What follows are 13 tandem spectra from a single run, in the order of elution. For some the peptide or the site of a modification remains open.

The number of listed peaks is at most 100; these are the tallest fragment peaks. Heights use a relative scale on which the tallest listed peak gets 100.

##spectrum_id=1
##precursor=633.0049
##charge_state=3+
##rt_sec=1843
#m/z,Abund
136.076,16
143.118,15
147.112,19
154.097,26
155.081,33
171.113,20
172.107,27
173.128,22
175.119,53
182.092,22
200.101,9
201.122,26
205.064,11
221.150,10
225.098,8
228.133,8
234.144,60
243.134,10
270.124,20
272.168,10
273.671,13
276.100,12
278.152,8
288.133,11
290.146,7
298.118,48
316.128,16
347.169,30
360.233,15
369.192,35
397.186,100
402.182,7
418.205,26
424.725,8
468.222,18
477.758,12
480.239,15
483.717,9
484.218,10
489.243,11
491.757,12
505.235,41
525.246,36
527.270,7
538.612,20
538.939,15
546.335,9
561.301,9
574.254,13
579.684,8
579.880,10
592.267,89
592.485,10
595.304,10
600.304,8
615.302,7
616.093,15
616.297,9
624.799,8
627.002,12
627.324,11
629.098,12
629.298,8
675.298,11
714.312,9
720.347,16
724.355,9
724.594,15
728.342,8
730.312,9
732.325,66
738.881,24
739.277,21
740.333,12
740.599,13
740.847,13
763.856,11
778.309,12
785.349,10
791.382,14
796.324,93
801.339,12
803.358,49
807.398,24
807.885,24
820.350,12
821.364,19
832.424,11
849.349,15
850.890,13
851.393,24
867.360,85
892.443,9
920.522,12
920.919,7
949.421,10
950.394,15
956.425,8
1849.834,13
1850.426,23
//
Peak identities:
| m/z | ion |
|---|---|
| 147.11 | y1 |
| 234.14 | y2 |
| 592.27 | y5 |
| 720.35 | y6 |
| 424.73 | y7 2+ |
| 489.24 | y8 2+ |
| 738.88 | y13 2+ |
| 807.40 | y14 2+ |
| 538.61 | y14 3+ |
| 171.11 | b2 |
| 920.52 | b9 |
| 832.42 | b15 2+ |
| 574.25 | y5-H2O |
| 480.24 | y8-H2O 2+ |
| 143.12 | a2 |
| 627.00 | parent-H2O 3+ |
| 627.32 | parent-NH3 3+ |
Interpretation: LGIHSALLDEKKDQDSK
Reliability: firm, 99%
Lower-ranked matches: none found

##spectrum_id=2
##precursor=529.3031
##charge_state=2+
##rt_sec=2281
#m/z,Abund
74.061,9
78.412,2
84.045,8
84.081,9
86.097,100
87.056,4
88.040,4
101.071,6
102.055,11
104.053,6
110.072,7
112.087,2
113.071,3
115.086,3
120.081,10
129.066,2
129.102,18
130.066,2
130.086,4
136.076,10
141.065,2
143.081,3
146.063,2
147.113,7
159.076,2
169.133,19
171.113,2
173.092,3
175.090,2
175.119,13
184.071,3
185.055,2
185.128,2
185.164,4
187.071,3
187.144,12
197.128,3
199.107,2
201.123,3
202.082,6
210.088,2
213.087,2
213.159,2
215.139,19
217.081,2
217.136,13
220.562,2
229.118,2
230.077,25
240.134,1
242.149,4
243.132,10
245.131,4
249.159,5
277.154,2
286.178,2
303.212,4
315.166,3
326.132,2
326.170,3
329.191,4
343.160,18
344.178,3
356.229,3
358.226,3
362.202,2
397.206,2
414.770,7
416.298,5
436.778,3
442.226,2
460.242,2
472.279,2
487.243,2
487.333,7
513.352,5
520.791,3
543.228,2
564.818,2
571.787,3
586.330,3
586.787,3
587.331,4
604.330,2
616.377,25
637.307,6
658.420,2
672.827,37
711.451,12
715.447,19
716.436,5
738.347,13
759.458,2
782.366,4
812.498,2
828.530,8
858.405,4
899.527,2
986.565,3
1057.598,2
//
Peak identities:
| m/z | ion |
|---|---|
| 175.12 | y1 |
| 303.21 | y2 |
| 416.30 | y3 |
| 487.33 | y4 |
| 616.38 | y5 |
| 715.45 | y6 |
| 358.23 | y6 2+ |
| 828.53 | y7 |
| 414.77 | y7 2+ |
| 472.28 | y8 2+ |
| 230.08 | b2 |
| 343.16 | b3 |
| 442.23 | b4 |
| 326.13 | b3-NH3 |
| 87.06 | a1 |
| 202.08 | a2 |
| 315.17 | a3 |
| 520.79 | parent-NH3 2+ |
| 1057.60 | parent |
| 84.05 | imm(E-H2O) |
| 84.08 | imm(K-NH3) |
| 86.10 | imm(L/I) |
| 88.04 | imm(D) |
| 102.06 | imm(E) |
| 112.09 | imm(R-NH3) |
Interpretation: NDLVEALKR
Reliability: firm, 99%
Lower-ranked matches: none found

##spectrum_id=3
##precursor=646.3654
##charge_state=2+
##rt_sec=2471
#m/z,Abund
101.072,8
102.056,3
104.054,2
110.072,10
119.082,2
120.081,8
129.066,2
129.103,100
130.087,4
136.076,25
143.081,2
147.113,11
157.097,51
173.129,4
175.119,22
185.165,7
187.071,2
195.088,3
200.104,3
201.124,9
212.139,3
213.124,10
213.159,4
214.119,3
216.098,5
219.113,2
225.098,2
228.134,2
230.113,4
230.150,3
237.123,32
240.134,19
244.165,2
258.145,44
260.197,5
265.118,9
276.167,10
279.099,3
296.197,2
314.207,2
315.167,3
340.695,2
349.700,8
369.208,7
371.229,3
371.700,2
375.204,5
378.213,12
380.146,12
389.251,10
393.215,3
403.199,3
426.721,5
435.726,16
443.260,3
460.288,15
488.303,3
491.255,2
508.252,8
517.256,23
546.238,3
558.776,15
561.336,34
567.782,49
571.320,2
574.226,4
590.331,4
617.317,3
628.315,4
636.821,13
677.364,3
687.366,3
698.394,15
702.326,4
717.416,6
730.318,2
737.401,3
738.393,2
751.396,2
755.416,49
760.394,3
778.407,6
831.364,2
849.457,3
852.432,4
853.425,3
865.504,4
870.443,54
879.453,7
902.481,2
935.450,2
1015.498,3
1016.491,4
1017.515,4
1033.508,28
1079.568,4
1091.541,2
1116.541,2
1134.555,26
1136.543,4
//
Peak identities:
| m/z | ion |
|---|---|
| 175.12 | y1 |
| 276.17 | y2 |
| 491.26 | y5 |
| 590.33 | y6 |
| 677.36 | y7 |
| 778.41 | y8 |
| 879.45 | y9 |
| 1079.57 | y11 |
| 213.16 | b2 |
| 314.21 | b3 |
| 760.39 | y8-H2O |
| 296.20 | b3-H2O |
| 185.17 | a2 |
Interpretation: LVTVTTSVGTGTR
Reliability: good, 90%
Lower-ranked matches: none found

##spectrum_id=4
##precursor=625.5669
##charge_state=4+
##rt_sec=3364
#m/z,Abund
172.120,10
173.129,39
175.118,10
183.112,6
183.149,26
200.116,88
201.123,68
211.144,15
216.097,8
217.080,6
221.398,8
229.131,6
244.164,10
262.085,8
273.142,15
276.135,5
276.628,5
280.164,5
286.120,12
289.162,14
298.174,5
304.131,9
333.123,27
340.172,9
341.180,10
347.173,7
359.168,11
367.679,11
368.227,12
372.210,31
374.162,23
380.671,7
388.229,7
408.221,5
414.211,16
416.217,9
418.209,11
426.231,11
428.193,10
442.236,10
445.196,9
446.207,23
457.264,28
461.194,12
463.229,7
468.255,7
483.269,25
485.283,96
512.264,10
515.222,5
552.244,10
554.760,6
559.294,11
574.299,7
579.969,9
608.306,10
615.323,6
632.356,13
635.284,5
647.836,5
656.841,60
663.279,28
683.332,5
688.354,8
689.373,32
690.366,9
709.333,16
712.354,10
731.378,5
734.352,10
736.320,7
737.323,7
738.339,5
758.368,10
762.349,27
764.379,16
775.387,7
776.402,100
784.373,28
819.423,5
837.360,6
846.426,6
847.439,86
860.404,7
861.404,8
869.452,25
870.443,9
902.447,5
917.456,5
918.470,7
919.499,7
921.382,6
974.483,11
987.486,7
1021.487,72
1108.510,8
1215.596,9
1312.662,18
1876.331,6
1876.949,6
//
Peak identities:
| m/z | ion |
|---|---|
| 632.36 | y5 |
| 1215.60 | y10 |
| 608.31 | y10 2+ |
| 1312.66 | y11 |
| 656.84 | y11 2+ |
| 764.38 | y13 2+ |
| 869.45 | y15 2+ |
| 579.97 | y15 3+ |
| 663.28 | b7 |
| 762.35 | b8 |
| 172.12 | y3-H2O 2+ |
| 647.84 | y11-H2O 2+ |
| 712.35 | y12-NH3 2+ |
| 974.48 | y17-NH3 2+ |
| 216.10 | a3 |
| 635.28 | a7 |
| 734.35 | a8 |
Interpretation: GGEHGPQVPLSQPPEDELDRLTK
Reliability: tentative, 60%
Lower-ranked matches: something unlisted - tentative, 40%

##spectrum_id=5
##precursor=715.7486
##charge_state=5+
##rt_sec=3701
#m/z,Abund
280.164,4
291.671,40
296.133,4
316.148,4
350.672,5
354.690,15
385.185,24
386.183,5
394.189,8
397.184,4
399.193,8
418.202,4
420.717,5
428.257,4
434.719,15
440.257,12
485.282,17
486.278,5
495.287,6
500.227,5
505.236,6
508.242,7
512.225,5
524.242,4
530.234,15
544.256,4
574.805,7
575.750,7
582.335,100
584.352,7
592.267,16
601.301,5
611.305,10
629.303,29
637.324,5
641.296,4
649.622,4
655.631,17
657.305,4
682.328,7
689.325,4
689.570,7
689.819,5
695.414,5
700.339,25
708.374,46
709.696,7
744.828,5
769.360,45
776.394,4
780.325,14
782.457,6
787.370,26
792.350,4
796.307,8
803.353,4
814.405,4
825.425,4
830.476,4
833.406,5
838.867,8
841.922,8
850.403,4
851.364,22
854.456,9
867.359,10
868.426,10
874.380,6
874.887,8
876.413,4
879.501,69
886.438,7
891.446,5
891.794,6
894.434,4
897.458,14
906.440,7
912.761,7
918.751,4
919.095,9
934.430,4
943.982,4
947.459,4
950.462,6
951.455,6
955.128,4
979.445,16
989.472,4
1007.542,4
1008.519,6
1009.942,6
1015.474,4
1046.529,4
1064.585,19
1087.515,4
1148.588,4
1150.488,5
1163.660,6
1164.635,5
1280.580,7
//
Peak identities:
| m/z | ion |
|---|---|
| 708.37 | y6 |
| 354.69 | y6 2+ |
| 296.13 | b3 |
| 524.24 | b5 |
| 637.32 | b6 |
| 951.46 | b17 2+ |
| 918.75 | b24 3+ |
| 894.43 | parent 4+ |
Interpretation: GHTEVIVPHLTESYNSHRDPPEEEIPFCTLK
Reliability: tentative, 60%
Lower-ranked matches: something unlisted - tentative, 40%
Further peaks fit a co-eluting peptide: HTFSGVASVESSSGEAFHVGKTPIVGQPSIPGGPVR [z=5] - y4 428.26, y5 485.28, b5 530.23, y6 582.34, b6 629.30, y7 695.41, b7 700.34, b8 787.37, y9 879.50, b9 886.44, b10 1015.47

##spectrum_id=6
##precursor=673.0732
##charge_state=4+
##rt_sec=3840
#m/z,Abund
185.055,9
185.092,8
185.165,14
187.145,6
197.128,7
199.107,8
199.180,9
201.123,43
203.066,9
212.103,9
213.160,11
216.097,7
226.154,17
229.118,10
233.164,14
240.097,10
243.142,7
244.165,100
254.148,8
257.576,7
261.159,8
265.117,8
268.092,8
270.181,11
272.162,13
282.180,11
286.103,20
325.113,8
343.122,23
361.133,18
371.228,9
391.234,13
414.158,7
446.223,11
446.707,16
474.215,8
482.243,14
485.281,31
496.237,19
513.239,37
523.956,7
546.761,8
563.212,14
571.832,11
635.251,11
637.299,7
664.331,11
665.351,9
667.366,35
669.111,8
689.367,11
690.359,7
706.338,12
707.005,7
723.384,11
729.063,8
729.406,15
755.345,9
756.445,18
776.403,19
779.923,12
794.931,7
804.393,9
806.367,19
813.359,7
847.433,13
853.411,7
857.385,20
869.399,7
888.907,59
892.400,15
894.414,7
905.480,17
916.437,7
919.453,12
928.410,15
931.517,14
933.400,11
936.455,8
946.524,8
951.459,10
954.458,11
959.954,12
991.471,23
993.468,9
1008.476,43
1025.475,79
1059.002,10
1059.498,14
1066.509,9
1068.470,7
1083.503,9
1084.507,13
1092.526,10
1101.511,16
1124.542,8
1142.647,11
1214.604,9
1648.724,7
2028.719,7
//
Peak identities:
| m/z | ion |
|---|---|
| 244.17 | y2 |
| 391.23 | y3 |
| 637.30 | y5 |
| 857.39 | y7 |
| 928.41 | y8 |
| 1025.48 | y9 |
| 513.24 | y9 2+ |
| 1124.54 | y10 |
| 916.44 | y16 2+ |
| 959.95 | y17 2+ |
| 1008.48 | y18 2+ |
| 1059.00 | y19 2+ |
| 706.34 | y19 3+ |
| 203.07 | b2 |
| 361.13 | b4 |
| 474.22 | b5 |
| 1092.53 | b21 2+ |
| 226.15 | y2-H2O |
| 755.35 | y13-NH3 2+ |
| 185.06 | b2-H2O |
| 286.10 | b3-H2O |
| 343.12 | b4-H2O |
| 936.46 | b19-H2O 2+ |
| 1083.50 | b21-H2O 2+ |
| 446.22 | a5 |
| 254.15 | int. TGI-H2O |
| 270.18 | int. GIV |
| 272.16 | int. TGI |
| 371.23 | int. TGIV |
| 635.25 | int. PAGYMD |
| 1059.50 | y19 2+ M+1 |
Interpretation: DSTGIVTPSGTFHQHVPAGYMDFPK
Reliability: firm, 99%
Lower-ranked matches: none found

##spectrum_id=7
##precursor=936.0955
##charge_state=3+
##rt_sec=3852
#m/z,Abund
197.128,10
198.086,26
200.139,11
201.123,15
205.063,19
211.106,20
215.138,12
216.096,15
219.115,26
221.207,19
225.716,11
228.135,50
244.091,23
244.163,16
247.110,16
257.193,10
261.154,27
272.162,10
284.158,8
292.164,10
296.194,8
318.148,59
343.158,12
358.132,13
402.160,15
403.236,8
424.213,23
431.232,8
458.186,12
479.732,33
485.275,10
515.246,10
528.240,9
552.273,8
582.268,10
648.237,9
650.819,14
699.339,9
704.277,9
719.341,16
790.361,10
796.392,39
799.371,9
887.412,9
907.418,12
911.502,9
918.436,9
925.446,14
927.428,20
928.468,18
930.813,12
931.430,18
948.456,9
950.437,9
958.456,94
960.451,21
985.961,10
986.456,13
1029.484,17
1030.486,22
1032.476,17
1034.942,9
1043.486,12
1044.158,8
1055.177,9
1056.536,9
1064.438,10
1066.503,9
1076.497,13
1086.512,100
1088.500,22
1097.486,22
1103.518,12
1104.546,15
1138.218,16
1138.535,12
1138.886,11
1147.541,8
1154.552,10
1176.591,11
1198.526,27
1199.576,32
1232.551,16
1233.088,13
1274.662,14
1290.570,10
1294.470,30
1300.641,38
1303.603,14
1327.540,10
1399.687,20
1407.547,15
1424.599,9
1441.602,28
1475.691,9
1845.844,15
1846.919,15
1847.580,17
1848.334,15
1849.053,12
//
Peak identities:
| m/z | ion |
|---|---|
| 582.27 | y5 |
| 719.34 | y6 |
| 790.36 | y7 |
| 958.46 | y9 |
| 479.73 | y9 2+ |
| 1029.48 | y10 |
| 515.25 | y10 2+ |
| 1086.51 | y11 |
| 1199.58 | y12 |
| 1300.64 | y13 |
| 650.82 | y13 2+ |
| 1399.69 | y14 |
| 1232.55 | y24 2+ |
| 228.14 | b2 |
| 343.16 | b3 |
| 458.19 | b4 |
| 1294.47 | b12 |
| 1407.55 | b13 |
| 887.41 | y17-NH3 2+ |
| 211.11 | b2-NH3 |
| 200.14 | a2 |
| 358.13 | int. DQN |
| 1030.49 | y10 M+1 |
Interpretation: VQDDGGSDQNYDIVTIGAPAAHCQGFK
Reliability: firm, 99%
Lower-ranked matches: none found

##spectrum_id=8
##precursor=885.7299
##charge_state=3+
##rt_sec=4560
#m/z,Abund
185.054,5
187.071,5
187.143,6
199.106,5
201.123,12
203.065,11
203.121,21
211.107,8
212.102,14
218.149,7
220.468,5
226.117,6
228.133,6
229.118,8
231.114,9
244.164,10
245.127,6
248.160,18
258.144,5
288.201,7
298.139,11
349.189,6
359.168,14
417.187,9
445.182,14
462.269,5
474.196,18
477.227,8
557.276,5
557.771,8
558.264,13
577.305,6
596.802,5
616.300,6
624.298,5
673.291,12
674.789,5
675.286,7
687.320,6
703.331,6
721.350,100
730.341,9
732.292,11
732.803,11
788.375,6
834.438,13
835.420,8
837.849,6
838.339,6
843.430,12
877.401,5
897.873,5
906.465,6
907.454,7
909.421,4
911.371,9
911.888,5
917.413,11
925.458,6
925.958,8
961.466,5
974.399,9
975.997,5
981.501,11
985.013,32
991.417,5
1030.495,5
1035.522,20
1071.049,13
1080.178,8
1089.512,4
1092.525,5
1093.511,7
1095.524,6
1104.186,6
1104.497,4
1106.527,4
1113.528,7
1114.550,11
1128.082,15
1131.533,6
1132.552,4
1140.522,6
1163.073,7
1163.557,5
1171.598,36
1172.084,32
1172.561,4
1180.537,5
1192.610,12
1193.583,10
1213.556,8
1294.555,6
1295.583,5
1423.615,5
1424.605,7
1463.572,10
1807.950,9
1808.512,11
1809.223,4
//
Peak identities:
| m/z | ion |
|---|---|
| 248.16 | y2 |
| 477.23 | y5 |
| 624.30 | y6 |
| 721.35 | y7 |
| 834.44 | y8 |
| 981.50 | y9 |
| 1192.61 | y11 |
| 596.80 | y11 2+ |
| 445.18 | b4 |
| 558.26 | b5 |
| 673.29 | b6 |
| 974.40 | b8 |
| 674.79 | b11 2+ |
| 1463.57 | b12 |
| 732.29 | b12 2+ |
| 837.85 | b14 2+ |
| 911.37 | b15 2+ |
| 703.33 | y7-H2O |
| 417.19 | a4 |
| 359.17 | int. PNF |
| 474.20 | int. DPNF |
| 675.29 | b11 2+ M+1 |
Interpretation: GSYHLDWDKMDDPNFIPFGGDTK
Reliability: firm, 99%
Lower-ranked matches: none found
Further peaks fit a co-eluting peptide: KQEDSVTELTVEDSGESLEDLMAK [z=3] - y2 218.15, y3 349.19, b7 788.38, b8 917.41, y10 1092.53, y13 1423.62

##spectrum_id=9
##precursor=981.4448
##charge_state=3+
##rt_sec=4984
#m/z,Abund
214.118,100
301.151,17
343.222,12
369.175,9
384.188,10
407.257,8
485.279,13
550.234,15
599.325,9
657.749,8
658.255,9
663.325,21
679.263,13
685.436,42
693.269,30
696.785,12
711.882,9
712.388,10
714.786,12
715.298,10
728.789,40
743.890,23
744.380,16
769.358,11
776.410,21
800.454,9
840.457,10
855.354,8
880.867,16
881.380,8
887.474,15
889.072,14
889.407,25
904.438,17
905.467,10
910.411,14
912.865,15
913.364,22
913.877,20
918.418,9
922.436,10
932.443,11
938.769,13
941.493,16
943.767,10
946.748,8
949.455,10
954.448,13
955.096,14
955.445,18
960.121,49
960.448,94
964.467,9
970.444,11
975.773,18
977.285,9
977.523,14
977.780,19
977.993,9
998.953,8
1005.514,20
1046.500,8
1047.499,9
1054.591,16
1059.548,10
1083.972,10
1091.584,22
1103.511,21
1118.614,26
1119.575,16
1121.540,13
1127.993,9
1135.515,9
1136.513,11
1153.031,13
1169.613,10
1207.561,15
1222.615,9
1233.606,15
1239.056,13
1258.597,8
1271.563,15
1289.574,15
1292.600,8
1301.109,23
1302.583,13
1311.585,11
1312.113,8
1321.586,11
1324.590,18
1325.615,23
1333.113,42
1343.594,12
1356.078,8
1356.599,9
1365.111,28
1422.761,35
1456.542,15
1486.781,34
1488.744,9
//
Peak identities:
| m/z | ion |
|---|---|
| 685.44 | y6 |
| 343.22 | y6 2+ |
| 800.45 | y7 |
| 1091.58 | y10 |
| 1222.62 | y11 |
| 1325.62 | y12 |
| 663.33 | y12 2+ |
| 776.41 | y14 2+ |
| 918.42 | y24 3+ |
| 975.77 | parent-NH3 3+ |
Interpretation: [Acetyl]-M[Oxidation]ESEEEQHMTTLLCMGFSDPATIRK
Reliability: tentative, 45%
Lower-ranked matches: [Acetyl]-MESEEEQHM[Oxidation]TTLLCMGFSDPATIRK - tentative, 45%
The fragments leave the site open.

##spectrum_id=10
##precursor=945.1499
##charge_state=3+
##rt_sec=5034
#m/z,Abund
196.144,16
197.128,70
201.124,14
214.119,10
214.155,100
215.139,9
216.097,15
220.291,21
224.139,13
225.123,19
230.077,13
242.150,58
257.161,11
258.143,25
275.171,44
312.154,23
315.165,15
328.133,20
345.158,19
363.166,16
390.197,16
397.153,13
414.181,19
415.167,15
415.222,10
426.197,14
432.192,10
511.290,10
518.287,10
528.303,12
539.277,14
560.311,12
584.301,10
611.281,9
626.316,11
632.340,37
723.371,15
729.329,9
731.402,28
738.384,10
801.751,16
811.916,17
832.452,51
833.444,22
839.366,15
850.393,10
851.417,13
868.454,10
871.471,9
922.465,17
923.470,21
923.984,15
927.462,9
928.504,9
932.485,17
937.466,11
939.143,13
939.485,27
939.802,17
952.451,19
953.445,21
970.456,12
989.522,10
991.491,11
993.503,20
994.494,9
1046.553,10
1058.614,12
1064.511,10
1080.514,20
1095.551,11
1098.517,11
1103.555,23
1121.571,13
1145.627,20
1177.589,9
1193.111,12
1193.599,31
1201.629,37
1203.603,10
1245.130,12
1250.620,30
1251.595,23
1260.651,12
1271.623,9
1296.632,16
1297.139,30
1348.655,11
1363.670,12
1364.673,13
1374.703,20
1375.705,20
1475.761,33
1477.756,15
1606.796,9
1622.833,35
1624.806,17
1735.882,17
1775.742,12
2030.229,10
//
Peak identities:
| m/z | ion |
|---|---|
| 275.17 | y2 |
| 390.20 | y3 |
| 518.29 | y4 |
| 632.34 | y5 |
| 731.40 | y6 |
| 832.45 | y7 |
| 1058.61 | y9 |
| 1145.63 | y10 |
| 1260.65 | y11 |
| 1374.70 | y12 |
| 1475.76 | y13 |
| 738.38 | y13 2+ |
| 1622.83 | y14 |
| 811.92 | y14 2+ |
| 1735.88 | y15 |
| 868.45 | y15 2+ |
| 932.49 | y16 2+ |
| 1103.56 | y19 2+ |
| 1201.63 | y21 2+ |
| 1245.13 | y22 2+ |
| 1296.63 | y23 2+ |
| 242.15 | b2 |
| 345.16 | b3 |
| 432.19 | b4 |
| 970.46 | b9 |
| 1098.52 | b10 |
| 257.16 | y2-H2O |
| 258.14 | y2-NH3 |
| 928.50 | y8-NH3 |
| 923.47 | y16-H2O 2+ |
| 923.98 | y16-NH3 2+ |
| 1193.11 | y21-NH3 2+ |
| 224.14 | b2-H2O |
| 225.12 | b2-NH3 |
| 328.13 | b3-NH3 |
| 414.18 | b4-H2O |
| 415.17 | b4-NH3 |
| 611.28 | b6-NH3 |
| 839.37 | b8-H2O |
| 952.45 | b9-H2O |
| 953.45 | b9-NH3 |
| 1080.51 | b10-H2O |
| 1193.60 | b11-H2O |
| 1271.62 | b23-NH3 2+ |
| 214.16 | a2 |
| 939.14 | parent-H2O 3+ |
| 939.49 | parent-NH3 3+ |
| 197.13 | int. PV |
| 201.12 | int. SL |
| 214.12 | int. VN |
| 215.14 | int. LT |
| 216.10 | int. TN |
| 230.08 | int. DN |
| 312.15 | int. PVD |
| 315.17 | int. TVN |
| 363.17 | int. FTN |
| 426.20 | int. PVDN |
| 539.28 | int. PVDNI |
| 1297.14 | y23 2+ M+1 |
| 1375.71 | y12 M+1 |
Interpretation: QLCSPVDNIQIFTNDSLLTVNKDQK
Reliability: firm, 99%
Lower-ranked matches: none found

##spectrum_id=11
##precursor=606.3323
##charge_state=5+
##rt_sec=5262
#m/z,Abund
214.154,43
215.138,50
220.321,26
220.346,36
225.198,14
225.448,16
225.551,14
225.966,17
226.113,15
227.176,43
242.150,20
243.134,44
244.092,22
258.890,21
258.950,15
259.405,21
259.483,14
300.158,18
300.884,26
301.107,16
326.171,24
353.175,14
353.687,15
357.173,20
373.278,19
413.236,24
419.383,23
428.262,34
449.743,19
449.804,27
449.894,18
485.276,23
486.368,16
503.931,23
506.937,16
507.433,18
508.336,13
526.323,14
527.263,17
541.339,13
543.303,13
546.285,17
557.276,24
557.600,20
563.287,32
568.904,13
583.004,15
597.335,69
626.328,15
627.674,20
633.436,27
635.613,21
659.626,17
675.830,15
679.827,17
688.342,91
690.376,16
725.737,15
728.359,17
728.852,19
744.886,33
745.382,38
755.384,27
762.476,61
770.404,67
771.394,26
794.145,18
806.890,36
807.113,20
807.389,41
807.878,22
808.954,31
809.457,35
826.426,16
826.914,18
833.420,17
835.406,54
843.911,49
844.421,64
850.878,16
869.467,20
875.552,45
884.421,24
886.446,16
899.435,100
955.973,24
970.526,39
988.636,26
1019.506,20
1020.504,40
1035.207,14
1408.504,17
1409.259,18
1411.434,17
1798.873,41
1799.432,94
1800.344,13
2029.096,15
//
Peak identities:
| m/z | ion |
|---|---|
| 373.28 | y3 |
| 486.37 | y4 |
| 633.44 | y5 |
| 762.48 | y6 |
| 875.55 | y7 |
| 988.64 | y8 |
| 215.14 | b2 |
| 755.38 | b14 2+ |
| 503.93 | b14 3+ |
| 806.89 | b15 2+ |
| 835.41 | b16 2+ |
| 557.28 | b16 3+ |
| 899.44 | b17 2+ |
| 955.97 | b18 2+ |
| 1020.50 | b19 2+ |
| 326.17 | b3-H2O |
| 244.09 | int. EGG |
| 357.17 | int. LEGG |
| 807.39 | b15 2+ M+1 |
Interpretation: TLEGGRKPLHYAADCGQLEILEFLLLK
Reliability: good, 90%
Lower-ranked matches: none found

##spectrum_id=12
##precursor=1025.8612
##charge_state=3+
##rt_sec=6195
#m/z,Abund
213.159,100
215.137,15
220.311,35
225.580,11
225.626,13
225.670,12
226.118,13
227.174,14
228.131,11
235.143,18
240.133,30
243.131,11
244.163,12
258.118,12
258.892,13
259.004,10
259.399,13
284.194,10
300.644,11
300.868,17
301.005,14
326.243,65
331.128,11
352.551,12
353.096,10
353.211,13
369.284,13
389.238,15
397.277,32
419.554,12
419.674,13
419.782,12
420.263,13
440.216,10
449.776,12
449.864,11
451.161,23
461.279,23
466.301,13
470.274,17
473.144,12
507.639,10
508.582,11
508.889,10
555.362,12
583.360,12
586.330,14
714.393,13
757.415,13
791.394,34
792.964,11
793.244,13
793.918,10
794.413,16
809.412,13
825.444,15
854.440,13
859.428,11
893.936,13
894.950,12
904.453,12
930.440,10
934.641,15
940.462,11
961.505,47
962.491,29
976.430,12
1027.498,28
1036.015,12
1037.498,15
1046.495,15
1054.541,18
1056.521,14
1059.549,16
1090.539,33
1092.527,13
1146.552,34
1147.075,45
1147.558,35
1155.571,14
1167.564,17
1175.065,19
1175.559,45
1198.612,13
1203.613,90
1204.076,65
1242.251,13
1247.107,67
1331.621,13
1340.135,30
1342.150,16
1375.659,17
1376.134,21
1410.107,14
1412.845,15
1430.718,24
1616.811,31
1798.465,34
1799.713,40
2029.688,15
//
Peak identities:
| m/z | ion |
|---|---|
| 461.28 | y4 |
| 791.39 | y7 |
| 961.51 | y9 |
| 1090.54 | y10 |
| 1203.61 | y11 |
| 1616.81 | y14 |
| 1054.54 | y19 2+ |
| 1146.55 | y21 2+ |
| 1175.07 | y22 2+ |
| 1247.11 | y24 2+ |
| 1340.14 | y25 2+ |
| 1375.66 | y26 2+ |
| 213.16 | b2 |
| 326.24 | b3 |
| 397.28 | b4 |
| 583.36 | b5 |
| 1331.62 | y25-NH3 2+ |
| 369.28 | a4 |
| 555.36 | a5 |
| 1175.56 | y22 2+ M+1 |
Interpretation: VLLAWSGGPSSSSMVWQVLEGLSQDSAKR
Reliability: good, 90%
Lower-ranked matches: none found

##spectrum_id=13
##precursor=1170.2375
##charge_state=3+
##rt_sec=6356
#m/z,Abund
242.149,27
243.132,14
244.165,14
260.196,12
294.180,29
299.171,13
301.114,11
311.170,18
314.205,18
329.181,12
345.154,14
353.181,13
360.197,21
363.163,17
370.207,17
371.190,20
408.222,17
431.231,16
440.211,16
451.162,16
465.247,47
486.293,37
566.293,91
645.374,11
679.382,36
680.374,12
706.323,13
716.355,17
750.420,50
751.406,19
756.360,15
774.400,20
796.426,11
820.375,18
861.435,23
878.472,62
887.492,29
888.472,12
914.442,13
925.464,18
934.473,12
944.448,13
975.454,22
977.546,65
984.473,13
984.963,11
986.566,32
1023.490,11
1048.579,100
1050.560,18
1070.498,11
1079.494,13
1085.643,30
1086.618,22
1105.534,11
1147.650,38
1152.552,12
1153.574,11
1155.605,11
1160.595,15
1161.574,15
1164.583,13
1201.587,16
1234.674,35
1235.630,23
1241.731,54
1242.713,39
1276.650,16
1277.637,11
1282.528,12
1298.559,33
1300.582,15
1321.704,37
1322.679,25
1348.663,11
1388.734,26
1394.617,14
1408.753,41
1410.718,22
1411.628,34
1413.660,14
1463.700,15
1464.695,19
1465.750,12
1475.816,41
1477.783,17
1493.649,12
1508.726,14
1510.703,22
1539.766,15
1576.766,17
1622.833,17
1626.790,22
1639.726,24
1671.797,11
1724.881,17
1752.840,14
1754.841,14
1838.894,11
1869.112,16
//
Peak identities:
| m/z | ion |
|---|---|
| 294.18 | y2 |
| 408.22 | y3 |
| 465.25 | y4 |
| 566.29 | y5 |
| 679.38 | y6 |
| 750.42 | y7 |
| 878.47 | y8 |
| 977.55 | y9 |
| 1048.58 | y10 |
| 1147.65 | y11 |
| 1234.67 | y12 |
| 1321.70 | y13 |
| 1408.75 | y14 |
| 1539.77 | y15 |
| 1626.79 | y16 |
| 934.47 | y18 2+ |
| 1465.75 | y28 2+ |
| 363.16 | b3 |
| 1300.58 | b12 |
| 1413.66 | b13 |
| 1754.84 | b16 |
| 861.44 | y8-NH3 |
| 431.23 | y8-NH3 2+ |
| 925.46 | y18-H2O 2+ |
| 1508.73 | y29-NH3 2+ |
| 345.15 | b3-H2O |
| 1164.58 | parent-NH3 3+ |
| 299.17 | int. AVQ |
| 311.17 | int. TNL-H2O |
| 329.18 | int. TNL |
| 353.18 | int. ELQ-H2O |
| 370.21 | int. AVQA |
| 371.19 | int. ELQ |
Interpretation: FTNLCLDAVCGYLVELQSMSSSVAVQAITGNFK
Reliability: firm, 99%
Lower-ranked matches: none found

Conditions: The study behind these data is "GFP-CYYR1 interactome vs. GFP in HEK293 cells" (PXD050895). Organism(s): Homo sapiens. Conditions of this sample: strain: HEK293; material: cell lysate; extract: GFP-Trap affinity pull-down. Peptides were produced with trypsin as the protease. Acquisition: HCD on Q Exactive HF-X.